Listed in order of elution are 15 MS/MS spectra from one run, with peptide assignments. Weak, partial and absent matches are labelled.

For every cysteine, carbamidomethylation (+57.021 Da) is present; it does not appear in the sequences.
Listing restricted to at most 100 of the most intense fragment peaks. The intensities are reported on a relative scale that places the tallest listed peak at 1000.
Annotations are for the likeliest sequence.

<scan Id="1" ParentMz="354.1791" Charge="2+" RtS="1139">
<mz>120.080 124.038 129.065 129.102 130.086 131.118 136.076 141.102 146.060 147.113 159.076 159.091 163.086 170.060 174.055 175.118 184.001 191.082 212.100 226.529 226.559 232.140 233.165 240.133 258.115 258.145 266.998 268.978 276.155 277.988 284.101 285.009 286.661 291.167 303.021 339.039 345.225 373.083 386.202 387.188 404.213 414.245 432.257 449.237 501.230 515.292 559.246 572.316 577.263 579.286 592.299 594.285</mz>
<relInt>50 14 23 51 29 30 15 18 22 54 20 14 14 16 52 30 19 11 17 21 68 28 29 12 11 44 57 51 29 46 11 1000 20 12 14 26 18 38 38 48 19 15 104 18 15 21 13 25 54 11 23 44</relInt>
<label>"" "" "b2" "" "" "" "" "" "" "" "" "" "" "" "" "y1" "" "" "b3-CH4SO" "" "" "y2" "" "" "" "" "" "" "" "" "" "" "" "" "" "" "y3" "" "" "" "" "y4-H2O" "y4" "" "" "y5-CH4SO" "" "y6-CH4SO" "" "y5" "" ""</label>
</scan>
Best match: AGM[+15.9949]SIGR
Chance of being right: 80%
Competing matches: something unlisted (20%)

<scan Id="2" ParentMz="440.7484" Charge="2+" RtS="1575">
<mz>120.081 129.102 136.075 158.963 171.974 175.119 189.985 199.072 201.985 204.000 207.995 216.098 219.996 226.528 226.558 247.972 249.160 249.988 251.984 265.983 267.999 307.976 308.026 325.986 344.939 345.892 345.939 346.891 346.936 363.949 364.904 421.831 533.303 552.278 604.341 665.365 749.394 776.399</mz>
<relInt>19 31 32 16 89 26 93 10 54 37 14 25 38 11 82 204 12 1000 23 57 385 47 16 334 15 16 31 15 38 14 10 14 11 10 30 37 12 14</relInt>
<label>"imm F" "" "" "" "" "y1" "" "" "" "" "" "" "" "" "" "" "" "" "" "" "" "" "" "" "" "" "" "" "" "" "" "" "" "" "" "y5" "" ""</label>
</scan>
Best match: KSTIFER
Chance of being right: 25%
Competing matches: something unlisted (75%)

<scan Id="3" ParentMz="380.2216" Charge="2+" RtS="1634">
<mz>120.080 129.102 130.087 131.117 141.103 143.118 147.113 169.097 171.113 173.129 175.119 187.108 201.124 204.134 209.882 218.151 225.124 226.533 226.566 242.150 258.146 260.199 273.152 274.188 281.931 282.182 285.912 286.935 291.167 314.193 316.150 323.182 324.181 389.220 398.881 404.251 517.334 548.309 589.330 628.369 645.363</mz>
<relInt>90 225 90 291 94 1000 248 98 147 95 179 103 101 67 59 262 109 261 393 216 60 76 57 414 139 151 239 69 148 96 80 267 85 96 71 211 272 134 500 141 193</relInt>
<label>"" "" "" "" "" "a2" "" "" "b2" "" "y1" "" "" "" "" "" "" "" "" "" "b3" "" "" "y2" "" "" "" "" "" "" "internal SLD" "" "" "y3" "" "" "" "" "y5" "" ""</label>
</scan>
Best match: AVSLDVR
Chance of being right: 60%
Competing matches: something unlisted (40%)

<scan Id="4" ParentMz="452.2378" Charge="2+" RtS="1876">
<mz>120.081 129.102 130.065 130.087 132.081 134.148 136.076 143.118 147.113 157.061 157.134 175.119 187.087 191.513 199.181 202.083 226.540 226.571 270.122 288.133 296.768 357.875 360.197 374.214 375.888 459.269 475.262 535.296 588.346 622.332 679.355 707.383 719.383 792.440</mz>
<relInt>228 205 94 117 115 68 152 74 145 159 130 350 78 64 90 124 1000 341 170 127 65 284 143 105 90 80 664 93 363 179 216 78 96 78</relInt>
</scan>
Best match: none found

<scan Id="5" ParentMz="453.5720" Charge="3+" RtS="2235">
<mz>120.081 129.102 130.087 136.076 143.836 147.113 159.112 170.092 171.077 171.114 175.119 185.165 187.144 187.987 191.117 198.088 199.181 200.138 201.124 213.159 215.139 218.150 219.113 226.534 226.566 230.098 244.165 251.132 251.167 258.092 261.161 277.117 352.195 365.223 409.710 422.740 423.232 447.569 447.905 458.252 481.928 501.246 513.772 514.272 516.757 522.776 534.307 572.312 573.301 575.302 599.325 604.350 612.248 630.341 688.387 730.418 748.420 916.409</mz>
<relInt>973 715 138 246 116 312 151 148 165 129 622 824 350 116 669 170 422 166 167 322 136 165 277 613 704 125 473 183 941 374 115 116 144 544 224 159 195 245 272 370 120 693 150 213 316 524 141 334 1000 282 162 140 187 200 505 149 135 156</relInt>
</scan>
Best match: no confident match

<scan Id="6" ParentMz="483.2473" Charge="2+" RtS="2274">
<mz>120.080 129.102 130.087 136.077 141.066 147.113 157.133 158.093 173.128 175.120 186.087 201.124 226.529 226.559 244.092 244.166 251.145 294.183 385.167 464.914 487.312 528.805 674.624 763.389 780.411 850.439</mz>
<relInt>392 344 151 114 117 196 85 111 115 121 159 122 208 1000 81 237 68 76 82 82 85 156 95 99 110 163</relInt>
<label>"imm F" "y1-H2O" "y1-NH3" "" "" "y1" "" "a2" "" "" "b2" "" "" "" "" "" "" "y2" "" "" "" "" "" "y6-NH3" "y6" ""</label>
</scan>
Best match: ANNMQLFK
Chance of being right: 60%
Competing matches: something unlisted (40%)

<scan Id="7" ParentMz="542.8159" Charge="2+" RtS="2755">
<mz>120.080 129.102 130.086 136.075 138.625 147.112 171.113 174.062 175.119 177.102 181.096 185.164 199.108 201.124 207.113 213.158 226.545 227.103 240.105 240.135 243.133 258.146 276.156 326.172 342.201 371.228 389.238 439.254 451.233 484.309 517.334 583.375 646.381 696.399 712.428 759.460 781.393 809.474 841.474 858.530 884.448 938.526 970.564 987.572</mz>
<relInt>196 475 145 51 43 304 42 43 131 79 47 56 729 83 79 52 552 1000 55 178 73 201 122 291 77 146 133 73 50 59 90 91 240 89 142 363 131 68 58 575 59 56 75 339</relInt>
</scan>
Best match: no confident match

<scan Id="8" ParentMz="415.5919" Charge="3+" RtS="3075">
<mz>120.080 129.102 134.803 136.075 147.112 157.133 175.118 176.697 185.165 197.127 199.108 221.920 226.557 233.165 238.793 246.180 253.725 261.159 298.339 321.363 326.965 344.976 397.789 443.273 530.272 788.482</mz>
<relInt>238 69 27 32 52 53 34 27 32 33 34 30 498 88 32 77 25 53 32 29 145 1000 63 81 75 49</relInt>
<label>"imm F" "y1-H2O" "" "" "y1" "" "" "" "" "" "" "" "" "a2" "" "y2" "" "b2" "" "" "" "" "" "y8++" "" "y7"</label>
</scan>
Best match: FIVPTVVKDVK
Chance of being right: 90%
Competing matches: none

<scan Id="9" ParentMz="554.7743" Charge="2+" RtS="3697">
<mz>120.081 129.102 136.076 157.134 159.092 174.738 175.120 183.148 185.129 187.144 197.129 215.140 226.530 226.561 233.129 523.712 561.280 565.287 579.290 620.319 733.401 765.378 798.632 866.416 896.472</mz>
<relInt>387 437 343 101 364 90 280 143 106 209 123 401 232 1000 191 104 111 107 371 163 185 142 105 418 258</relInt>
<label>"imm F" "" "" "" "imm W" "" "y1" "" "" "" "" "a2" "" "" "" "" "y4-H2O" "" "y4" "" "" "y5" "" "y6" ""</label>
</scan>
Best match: EITWQEFR
Chance of being right: 90%
Competing matches: none

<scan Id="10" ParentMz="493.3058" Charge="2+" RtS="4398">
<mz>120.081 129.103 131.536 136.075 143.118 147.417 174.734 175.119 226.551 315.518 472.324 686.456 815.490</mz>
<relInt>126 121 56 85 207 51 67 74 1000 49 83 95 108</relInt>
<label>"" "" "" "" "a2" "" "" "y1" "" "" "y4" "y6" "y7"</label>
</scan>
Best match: GIETILALR
Chance of being right: 95%
Competing matches: none

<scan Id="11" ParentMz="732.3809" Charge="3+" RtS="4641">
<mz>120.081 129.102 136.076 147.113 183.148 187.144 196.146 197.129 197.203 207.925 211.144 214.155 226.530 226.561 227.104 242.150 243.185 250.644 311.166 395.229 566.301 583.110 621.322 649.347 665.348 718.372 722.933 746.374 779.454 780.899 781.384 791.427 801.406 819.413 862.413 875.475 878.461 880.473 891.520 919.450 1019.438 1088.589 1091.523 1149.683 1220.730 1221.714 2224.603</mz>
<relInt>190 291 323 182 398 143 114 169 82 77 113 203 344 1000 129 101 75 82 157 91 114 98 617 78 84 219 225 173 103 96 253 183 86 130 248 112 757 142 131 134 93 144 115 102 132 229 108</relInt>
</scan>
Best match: not identified

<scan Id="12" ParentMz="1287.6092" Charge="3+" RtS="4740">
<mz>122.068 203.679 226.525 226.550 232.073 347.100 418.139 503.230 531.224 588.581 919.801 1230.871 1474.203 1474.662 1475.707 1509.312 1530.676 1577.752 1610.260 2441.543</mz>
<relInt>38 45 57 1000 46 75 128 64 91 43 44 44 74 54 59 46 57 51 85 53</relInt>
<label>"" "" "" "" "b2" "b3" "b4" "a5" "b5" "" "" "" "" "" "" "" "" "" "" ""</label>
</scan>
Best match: ACDAIIAAEPEITRM[+15.9949]DNIAGDGDCGLTLQDGANGVLK
Chance of being right: 60%
Competing matches: something unlisted (40%)

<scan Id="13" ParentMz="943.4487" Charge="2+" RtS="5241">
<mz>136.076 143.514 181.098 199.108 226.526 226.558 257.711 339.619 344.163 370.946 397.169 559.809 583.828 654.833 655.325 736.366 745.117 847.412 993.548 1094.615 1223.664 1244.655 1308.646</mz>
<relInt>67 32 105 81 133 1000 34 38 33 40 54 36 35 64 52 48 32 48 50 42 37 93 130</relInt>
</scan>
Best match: not identified

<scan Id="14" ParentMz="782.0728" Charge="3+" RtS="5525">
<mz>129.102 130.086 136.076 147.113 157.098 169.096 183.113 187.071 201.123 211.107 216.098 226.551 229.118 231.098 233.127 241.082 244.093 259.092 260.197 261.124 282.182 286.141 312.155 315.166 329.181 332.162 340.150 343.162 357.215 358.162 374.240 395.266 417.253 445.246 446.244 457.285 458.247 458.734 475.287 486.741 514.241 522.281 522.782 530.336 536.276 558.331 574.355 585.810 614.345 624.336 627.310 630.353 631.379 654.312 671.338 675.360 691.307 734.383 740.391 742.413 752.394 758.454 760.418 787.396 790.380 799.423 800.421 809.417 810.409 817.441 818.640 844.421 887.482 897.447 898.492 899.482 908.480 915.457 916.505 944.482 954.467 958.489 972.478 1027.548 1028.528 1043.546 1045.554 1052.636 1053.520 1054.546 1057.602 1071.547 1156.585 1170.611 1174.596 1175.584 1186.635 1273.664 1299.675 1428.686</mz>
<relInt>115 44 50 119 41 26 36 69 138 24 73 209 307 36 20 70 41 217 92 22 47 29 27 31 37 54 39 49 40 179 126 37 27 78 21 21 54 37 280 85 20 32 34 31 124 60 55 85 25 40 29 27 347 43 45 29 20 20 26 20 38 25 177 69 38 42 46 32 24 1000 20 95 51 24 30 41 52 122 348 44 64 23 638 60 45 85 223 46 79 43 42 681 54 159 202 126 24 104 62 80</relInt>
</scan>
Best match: not identified

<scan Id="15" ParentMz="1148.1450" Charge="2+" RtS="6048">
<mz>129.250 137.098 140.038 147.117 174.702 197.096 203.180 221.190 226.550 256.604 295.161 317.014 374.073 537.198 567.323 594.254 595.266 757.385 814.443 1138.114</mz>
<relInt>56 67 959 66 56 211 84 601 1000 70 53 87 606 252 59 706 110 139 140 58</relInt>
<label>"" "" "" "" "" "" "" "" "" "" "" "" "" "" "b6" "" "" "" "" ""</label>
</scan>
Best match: IPGADIPIVHRVLETHDVVSK
Chance of being right: 30%
Competing matches: something unlisted (70%)

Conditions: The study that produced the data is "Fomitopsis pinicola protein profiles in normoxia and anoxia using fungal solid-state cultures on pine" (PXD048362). The analysed material came from Fomitopsis pinicola. Enzyme: trypsin. Instrument = Orbitrap Exploris 480.